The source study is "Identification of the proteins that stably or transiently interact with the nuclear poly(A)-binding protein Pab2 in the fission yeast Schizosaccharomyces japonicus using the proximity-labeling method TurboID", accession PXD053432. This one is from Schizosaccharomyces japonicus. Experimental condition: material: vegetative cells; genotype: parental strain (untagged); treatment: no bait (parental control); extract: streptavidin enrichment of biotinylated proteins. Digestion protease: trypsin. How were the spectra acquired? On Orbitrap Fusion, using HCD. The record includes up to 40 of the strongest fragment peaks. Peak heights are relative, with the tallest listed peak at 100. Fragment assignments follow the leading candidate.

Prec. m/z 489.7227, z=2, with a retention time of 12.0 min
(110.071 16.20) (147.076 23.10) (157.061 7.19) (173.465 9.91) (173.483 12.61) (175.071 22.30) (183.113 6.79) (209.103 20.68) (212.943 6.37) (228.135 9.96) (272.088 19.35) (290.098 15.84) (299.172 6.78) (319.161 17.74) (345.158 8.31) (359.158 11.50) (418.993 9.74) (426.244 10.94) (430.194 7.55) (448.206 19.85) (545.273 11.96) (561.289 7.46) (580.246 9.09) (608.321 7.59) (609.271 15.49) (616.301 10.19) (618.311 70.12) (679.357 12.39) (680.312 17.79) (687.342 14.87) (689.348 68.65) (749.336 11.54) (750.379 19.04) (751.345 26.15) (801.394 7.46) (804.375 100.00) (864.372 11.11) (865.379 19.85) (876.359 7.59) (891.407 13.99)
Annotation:
804.375: y8
618.311: y6
689.348: y7
147.076: a2
175.071: b2
448.206: y4
272.088: b3-H2O
319.161: y3
290.098: b3
891.407: y9
430.194: y4-H2O
561.289: y5
157.061: b2-H2O
Putative peptide: SSDAGLEGDK - 0.99
Chemical formula: C38H63N11O19; Intensity explained: 54%; Bond coverage: 7 of 9; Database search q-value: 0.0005; Source protein: Nucleolar protein 56 (nop56, B6K2A9); Position in protein: 474-483; Taxon: Schizosaccharomyces japonicus; Residues the ladder does not order: G8-K10